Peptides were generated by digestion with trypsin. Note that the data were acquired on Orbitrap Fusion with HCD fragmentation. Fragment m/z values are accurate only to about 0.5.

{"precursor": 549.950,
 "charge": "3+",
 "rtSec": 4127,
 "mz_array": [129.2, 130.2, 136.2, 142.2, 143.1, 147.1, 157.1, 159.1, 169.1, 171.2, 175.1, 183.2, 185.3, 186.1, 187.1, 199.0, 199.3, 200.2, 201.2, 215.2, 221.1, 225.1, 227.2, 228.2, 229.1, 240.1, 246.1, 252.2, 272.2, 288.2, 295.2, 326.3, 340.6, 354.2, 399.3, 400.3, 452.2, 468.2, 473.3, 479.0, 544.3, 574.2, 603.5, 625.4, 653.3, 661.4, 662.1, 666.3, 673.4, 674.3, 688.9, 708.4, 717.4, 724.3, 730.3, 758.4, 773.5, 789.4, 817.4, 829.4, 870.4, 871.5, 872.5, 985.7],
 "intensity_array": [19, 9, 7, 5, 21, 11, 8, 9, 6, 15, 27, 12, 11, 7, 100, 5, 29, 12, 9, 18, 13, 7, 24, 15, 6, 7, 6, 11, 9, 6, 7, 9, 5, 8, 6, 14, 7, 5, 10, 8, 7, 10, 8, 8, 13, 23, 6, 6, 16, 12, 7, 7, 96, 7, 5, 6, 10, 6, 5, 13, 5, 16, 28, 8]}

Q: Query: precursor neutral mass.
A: In daltons, 1646.828, from (m/z − 1.00728) × 3.

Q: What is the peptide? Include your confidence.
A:
1. AAQQSPTFGVSTLQGR	0.99

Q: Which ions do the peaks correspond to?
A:
mz,ion
175.1,y1
473.3,y4
574.2,y5
661.4,y6
817.4,y8
625.4,y12^2
143.1,b2
399.3,b4
157.1,y1-H2O
400.3,y8-H2O^2
468.2,b5-H2O
666.3,b7-H2O
870.4,b9-H2O

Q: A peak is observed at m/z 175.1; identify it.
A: m/z 175.1 is assigned as y1, that is, the last residue (R), charge 1+.

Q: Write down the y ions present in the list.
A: y1, y4, y5, y6, y8 and y12.